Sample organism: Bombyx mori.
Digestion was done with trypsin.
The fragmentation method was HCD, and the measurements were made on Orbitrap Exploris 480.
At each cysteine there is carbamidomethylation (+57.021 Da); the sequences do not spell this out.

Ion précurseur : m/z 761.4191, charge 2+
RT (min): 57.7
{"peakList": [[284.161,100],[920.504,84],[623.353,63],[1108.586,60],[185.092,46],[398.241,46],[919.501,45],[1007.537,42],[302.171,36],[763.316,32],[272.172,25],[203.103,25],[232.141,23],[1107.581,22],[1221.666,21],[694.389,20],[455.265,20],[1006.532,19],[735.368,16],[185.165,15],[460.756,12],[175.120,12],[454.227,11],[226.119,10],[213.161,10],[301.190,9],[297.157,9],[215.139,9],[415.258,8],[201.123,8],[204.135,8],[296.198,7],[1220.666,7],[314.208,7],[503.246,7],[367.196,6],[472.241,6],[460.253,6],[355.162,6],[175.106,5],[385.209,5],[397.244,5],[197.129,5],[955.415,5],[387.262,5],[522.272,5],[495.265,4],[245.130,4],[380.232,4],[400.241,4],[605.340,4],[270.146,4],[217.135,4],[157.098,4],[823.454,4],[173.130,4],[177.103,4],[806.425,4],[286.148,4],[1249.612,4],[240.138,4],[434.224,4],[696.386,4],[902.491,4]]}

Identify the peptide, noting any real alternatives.
TTVITSPQAPAGPPGK
Confidence in the match: 99%
Also possible: none in contention

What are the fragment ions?
173.13: internal TV-CO
175.11: a2
185.09: b2-H2O
185.17: internal VI-CO
197.13: internal IT-H2O
201.12: internal TV
203.10: b2
204.14: y2
213.16: internal VI
215.14: internal IT
226.12: internal PQ
284.16: b3-H2O
296.20: internal TVI-H2O
297.16: internal PQA
301.19: y3
302.17: b3
314.21: internal TVI
380.23: y4-H2O
387.26: a4
397.24: b4-H2O
398.24: y4
415.26: b4
455.27: y5
460.25: y10++
623.35: y7
694.39: y8
919.50: y10
1006.53: y11
1107.58: y12
1220.67: y13

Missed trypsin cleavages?
Missed cleavages: none.